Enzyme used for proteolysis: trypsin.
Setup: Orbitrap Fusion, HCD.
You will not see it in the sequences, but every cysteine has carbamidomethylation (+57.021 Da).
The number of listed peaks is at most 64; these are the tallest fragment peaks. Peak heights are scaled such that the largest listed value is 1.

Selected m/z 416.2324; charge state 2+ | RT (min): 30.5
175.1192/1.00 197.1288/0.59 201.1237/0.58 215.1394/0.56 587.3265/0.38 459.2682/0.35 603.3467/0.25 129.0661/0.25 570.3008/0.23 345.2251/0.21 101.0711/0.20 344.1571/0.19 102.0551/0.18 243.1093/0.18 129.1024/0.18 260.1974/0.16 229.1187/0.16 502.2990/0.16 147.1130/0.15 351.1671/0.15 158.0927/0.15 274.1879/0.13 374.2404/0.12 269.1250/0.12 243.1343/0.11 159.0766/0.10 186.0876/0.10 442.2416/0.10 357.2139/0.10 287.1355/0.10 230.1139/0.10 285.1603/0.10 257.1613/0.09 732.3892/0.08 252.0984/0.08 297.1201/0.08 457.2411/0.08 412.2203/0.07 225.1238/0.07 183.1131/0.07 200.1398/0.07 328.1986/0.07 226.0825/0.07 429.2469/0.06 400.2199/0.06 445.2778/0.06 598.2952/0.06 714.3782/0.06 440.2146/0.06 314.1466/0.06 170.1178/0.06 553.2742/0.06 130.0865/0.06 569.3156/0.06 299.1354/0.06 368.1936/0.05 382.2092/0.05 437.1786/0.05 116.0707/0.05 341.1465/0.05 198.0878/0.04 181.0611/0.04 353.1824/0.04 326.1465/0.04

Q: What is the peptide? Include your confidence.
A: VETGANLK
Probability correct: 0.99

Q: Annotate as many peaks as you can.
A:
ion	m/z
y1	147.1130
y2	260.1974
y3	374.2404
y4	445.2778
y5	502.2990
y6	603.3467
y7	732.3892
b2	229.1187
y1-H2O	129.1024
y1-NH3	130.0865
y3-NH3	357.2139
y7-H2O	714.3782
b5-H2O	440.2146
a2	201.1237
internal TGA	230.1139
internal GAN	243.1093
internal TGAN	344.1571
imm. E	102.0551

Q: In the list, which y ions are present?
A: y1, y2, y3, y4, y5, y6 and y7.

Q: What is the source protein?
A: UDP-N-acetylenolpyruvoylglucosamine reductase (murB, Q8RDQ3), residues 84 to 91.

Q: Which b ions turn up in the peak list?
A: b2.

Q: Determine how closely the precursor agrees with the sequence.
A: The expected m/z is 416.2322, making the error +0.6 ppm.